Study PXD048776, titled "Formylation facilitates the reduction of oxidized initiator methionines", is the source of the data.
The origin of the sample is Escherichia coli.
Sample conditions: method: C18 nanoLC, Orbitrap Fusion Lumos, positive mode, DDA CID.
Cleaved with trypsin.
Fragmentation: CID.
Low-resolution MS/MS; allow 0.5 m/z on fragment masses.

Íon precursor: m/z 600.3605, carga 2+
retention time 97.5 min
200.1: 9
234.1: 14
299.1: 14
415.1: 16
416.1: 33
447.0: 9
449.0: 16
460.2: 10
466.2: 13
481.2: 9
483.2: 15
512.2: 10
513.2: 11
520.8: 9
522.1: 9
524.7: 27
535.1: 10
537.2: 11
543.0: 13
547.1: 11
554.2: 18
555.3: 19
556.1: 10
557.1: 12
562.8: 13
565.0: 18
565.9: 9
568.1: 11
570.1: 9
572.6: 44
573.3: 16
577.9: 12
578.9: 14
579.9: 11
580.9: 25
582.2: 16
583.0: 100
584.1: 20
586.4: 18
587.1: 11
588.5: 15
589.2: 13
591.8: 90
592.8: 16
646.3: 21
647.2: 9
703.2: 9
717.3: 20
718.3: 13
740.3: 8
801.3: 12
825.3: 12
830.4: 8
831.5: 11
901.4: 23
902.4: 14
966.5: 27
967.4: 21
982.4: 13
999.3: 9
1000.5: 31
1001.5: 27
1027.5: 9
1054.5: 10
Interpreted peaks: 200.1 -> b_2, 234.1 -> y_2, 299.1 -> b_3, 416.1 -> y_7^2, 460.2 -> y_4, 466.2 -> b_5-17, 483.2 -> b_5, 537.2 -> b_6-17, 554.2 -> b_6, 646.3 -> y_5, 647.2 -> y_5 M+1, 717.3 -> y_6, 740.3 -> b_7, 830.4 -> y_7, 901.4 -> y_8, 902.4 -> y_8 M+1, 966.5 -> b_9, 967.4 -> b_9 M+1, 1000.5 -> y_9
Candidates:
1. AQVALAWLLSK 0.99
PTMs: none; Molecular formula: C57H94N14O14; Matched intensity: 29%; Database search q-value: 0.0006; Protein match: 1-deoxyxylulose-5-phosphate synthase YajO (yajO, P77735); Protein positions: 266-276; Organism: Escherichia coli; Stretches of unproven order: A1-Q2, S10-K11